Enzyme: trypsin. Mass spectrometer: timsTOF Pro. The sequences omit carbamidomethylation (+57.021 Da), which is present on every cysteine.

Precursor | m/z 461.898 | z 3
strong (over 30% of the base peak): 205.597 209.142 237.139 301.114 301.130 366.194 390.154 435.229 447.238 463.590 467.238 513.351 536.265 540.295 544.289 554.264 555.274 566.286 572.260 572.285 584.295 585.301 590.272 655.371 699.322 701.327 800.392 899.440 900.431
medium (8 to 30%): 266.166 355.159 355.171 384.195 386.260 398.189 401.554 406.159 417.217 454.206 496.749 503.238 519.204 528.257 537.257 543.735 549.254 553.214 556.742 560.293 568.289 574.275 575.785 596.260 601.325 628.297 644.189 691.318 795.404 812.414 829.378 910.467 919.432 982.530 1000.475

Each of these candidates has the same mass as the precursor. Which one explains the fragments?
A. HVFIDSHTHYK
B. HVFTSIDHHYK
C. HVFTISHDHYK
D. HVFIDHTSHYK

HVFTSIDHHYK, option B.

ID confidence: 0.99
Peak assignments: 209.142 [a2]; 237.139 [b2]; 366.194 [b3-H2O]; 390.154 [int(DHH)]; 398.189 [y6-NH3++]; 447.238 [y3]; 467.238 [b4-H2O]; 503.238 [int(IDHH)]; 544.289 [a5]; 553.214 [int(DHHY)]; 554.264 [b5-H2O]; 566.286 [y4-H2O]; 572.285 [b5]; 574.275 [y9++]; 584.295 [y4]; 699.322 [y5]; 800.392 [b7]; 812.414 [y6]; 899.440 [y7]; 919.432 [b8-H2O]; 1000.475 [y8]